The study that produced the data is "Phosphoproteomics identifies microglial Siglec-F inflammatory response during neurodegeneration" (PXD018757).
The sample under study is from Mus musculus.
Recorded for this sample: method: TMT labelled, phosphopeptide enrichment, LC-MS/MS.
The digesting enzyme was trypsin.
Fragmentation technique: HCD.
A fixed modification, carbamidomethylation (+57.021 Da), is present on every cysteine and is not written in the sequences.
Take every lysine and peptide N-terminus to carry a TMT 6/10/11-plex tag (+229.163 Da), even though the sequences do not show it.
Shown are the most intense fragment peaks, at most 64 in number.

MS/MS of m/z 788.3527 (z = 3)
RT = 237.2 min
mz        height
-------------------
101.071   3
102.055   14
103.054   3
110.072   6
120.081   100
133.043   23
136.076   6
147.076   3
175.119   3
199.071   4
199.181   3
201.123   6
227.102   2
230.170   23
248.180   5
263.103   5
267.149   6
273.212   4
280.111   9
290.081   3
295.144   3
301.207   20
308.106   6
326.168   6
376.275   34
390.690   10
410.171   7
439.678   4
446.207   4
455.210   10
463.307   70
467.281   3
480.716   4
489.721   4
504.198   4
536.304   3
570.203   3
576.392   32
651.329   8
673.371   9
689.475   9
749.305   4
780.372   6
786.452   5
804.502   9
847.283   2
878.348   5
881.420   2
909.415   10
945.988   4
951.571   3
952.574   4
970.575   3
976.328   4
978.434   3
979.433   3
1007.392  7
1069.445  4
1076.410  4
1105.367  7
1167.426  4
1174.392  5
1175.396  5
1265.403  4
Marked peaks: 120.081: imm(F), 463.307: y2, 376.275: y1, 576.392: y3, 230.170: tag ion, 133.043: imm(C(cam)), 301.207: b1, 102.055: imm(E), 804.502: y5, 280.111: internal-CF-CO, 689.475: y4, 410.171: internal-FFD, 1105.367: b7, 1007.392: b7-H3PO4, 308.106: internal-CF, 267.149: internal-FF-CO, 201.123: internal-LS, 878.348: b6-H3PO4, 263.103: internal-FD, 976.328: b6, 1167.426: b8-H3PO4, 749.305: b5-H3PO4, 1265.403: b8, 273.212: a1, 570.203: internal-CFFD, 295.144: internal-FF, 290.081: internal-EC, 951.571: y6, 467.281: b3-H3PO4, 847.283: b5
Candidate: APS(+79.97)S(+79.97)DEECFFDLLSK
Match confidence: almost certain
Cleavages seen: 11 of 14 | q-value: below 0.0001 | Protein: G-protein-signaling modulator 1 (Gpsm1, Q6IR34) | Location: 488-502 | Species: Mus musculus | Residues the ladder does not order: P2-D5